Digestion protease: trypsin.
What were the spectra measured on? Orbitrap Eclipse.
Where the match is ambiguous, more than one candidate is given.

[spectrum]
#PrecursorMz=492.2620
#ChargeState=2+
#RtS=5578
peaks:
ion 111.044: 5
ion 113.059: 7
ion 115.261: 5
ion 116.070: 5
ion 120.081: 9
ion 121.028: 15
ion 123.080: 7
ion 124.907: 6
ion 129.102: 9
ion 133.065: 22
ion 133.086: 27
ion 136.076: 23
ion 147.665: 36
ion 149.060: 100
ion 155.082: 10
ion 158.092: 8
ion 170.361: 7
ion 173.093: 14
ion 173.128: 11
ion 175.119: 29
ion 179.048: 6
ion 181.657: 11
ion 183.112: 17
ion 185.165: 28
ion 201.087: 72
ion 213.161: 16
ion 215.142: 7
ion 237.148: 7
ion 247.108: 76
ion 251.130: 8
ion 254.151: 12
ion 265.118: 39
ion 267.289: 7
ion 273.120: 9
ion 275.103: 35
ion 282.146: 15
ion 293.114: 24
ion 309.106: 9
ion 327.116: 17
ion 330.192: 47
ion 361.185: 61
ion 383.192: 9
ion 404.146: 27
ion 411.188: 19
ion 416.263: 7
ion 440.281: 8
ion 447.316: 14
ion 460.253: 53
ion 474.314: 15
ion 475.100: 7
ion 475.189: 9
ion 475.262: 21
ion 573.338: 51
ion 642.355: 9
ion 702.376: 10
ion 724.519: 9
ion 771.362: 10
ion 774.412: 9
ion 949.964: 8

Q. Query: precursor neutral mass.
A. 982.509 Da, found by subtracting 1.00728 from the m/z and multiplying the difference by 2.

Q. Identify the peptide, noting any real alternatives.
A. (-17.03)-QVAELVADR - 99%

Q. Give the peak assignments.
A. 158.092 is y1-NH3+; 175.119 is y1+; 183.112 is a2+; 254.151 is a3+; 265.118 is b3-NH3+; 273.120 is y2-NH3+; 282.146 is b3+; 361.185 is y3+; 383.192 is a4+; 411.188 is b4+; 460.253 is y4+; 573.338 is y5+; 702.376 is y6+

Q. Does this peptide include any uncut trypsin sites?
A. Missed cleavages: none.

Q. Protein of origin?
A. Probable DNA polymerase III subunit delta (holA, P71730), residues 312 to 320.

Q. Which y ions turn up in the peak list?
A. y1, y3, y4, y5 and y6.

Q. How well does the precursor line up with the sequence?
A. The calculated value is m/z 492.2615, and the resulting error is +1.1 ppm.